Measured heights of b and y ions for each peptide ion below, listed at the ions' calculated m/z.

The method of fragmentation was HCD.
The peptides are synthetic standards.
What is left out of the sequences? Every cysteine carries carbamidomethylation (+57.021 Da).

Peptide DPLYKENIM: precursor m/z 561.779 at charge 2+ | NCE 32
[150.058,100] = y1
[797.386,76] = y6
[860.415,76] = b7
[213.087,70] = b2
[326.171,70] = b3
[634.323,38] = y5
[910.470,30] = y7
[746.372,29] = b6
[489.234,25] = b4
[263.142,21] = y2
[973.499,17] = b8
[504.265,10] = y8++
[617.329,7] = b5
[430.711,6] = b7++

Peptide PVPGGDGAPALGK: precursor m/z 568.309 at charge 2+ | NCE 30
[470.248,100] = y11++
[939.489,28] = y11
[197.128,15] = b2
[842.437,9] = y10
[485.308,8] = y5
[613.367,5] = y7
[785.415,4] = y9
[147.113,4] = y1
[519.783,4] = y12++
[204.134,4] = y2
[728.394,1] = y8
[317.218,1] = y3

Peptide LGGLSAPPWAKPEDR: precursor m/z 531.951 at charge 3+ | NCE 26
[548.283,100] = y9++
[627.317,79] = y11++
[740.881,60] = y14++
[712.370,34] = y13++
[583.801,24] = y10++
[228.134,23] = b3
[171.113,13] = b2
[683.859,9] = y12++
[998.505,8] = y8
[1095.558,8] = y9
[516.241,8] = y4
[341.218,6] = b4
[175.119,5] = y1
[715.373,4] = y6
[290.146,4] = y2
[499.756,3] = y8++
[644.336,2] = y5
[499.287,2] = b6
[901.453,2] = y7

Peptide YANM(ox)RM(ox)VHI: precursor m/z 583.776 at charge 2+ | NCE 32
[269.161,100] = y2
[898.391,63] = b7
[518.229,44] = b8++
[235.108,38] = b2
[502.244,18] = y8++
[466.726,11] = y7++
[400.165,10] = b6++
[652.287,8] = b5
[349.151,8] = b3
[671.366,8] = y5
[799.323,8] = b6
[368.229,7] = y3
[132.102,7] = y1
[932.444,7] = y7
[449.699,5] = b7++

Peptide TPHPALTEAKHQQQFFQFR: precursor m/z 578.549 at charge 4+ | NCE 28
[659.343,100] = y16+++
[597.314,88] = y4
[744.383,67] = y5
[705.029,48] = y17+++
[450.246,39] = y3
[797.400,30] = y12++
[872.441,26] = y6
[336.167,24] = b3
[732.878,24] = y11++
[488.921,21] = y11+++
[199.108,21] = b2
[847.924,21] = y13++
[617.341,20] = b6
[633.312,17] = y9++
[621.316,16] = b16+++
[697.360,15] = y10++
[322.187,14] = y2
[988.510,14] = y16++
[565.618,13] = y13+++
[504.257,13] = b5
[572.294,12] = b15+++
[904.466,11] = y14++
[603.313,9] = y14+++
[480.585,9] = b13+++
[939.984,8] = y15++
[720.373,8] = b13++
[175.119,8] = y1
[299.161,8] = y4++
[564.783,7] = y8++
[847.431,7] = b8
[718.388,7] = b7
[372.695,6] = y5++
[737.380,6] = y18+++
[784.402,6] = b14++
[857.937,5] = b15++
[626.992,5] = y15+++
[656.344,5] = b12++
[523.271,5] = b14+++
[359.698,5] = b7++
[592.315,4] = b11++
[931.471,3] = b16++
[1000.500,3] = y7
[1128.558,3] = y8
[918.468,3] = b9
[424.219,3] = b8++
[531.936,3] = y12+++
[252.632,2] = b5++